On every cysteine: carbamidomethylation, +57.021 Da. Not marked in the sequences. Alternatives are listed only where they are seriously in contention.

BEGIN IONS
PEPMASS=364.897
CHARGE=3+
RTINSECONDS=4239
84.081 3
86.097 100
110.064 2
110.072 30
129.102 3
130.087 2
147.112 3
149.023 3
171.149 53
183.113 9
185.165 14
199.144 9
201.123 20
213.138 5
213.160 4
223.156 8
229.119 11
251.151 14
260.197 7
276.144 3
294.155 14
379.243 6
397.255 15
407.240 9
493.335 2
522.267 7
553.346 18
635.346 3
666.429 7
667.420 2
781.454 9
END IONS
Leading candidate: VVLDIGVHLK (prob. 0.99)
Chemical formula: C51H89N13O13 | Share of listed intensity explained: 91% | Bonds covered: 7 of 9 | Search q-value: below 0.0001 | Measured neutral mass: 1091.669 Da | Order not shown by the fragments: G6-V7
Identified fragments:
m/z 147.112: y1
m/z 260.197: y2
m/z 397.255: y3
m/z 553.346: y5
m/z 666.429: y6
m/z 781.454: y7
m/z 199.144: b2
m/z 129.102: y1-H2O
m/z 130.087: y1-NH3
m/z 379.243: y3-H2O
m/z 171.149: a2
m/z 185.165: int(VL-CO)
m/z 201.123: int(LD-CO)
m/z 213.160: int(VL)
m/z 223.156: int(HL-CO)
m/z 229.119: int(LD)
m/z 251.151: int(HL)
m/z 294.155: int(GVH)
m/z 407.240: int(IGVH)
m/z 84.081: immonium K-NH3
m/z 86.097: immonium L/I
m/z 110.072: immonium H

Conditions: The origin of the sample is Microbacterium sp. LEw-1055. Sample conditions: strain: Viu22. enzyme=trypsin. The instrument was Q Exactive HF.